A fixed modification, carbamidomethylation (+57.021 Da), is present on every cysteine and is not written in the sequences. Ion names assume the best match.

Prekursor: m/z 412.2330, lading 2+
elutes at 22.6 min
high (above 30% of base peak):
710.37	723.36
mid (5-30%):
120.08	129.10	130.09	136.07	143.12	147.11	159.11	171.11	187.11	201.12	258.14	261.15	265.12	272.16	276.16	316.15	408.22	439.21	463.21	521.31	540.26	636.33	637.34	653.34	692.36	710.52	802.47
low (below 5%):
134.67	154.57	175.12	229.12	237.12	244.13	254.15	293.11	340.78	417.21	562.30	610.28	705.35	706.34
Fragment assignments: y1-H2O (129.10), y1-NH3 (130.09), Imm-Y (136.07), a2 (143.12), y1 (147.11), b2 (171.11), TY-CO internal (237.12), GLT-H2O internal (254.15), y2-H2O (258.14), TY internal (265.12), GLT internal (272.16), y2 (276.16), y3 (439.21), y4 (540.26), y5 (653.34), y6-H2O (692.36), y6 (710.37)
Possible identities: {"LGLTYEK": 0.95}
Mods: none
Elemental formula: C38H62N8O12
Share of listed intensity explained: 55%
Order taken from the database: none

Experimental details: Proteins were digested with trypsin. Mass spectrometer Orbitrap Exploris 480, fragmentation HCD.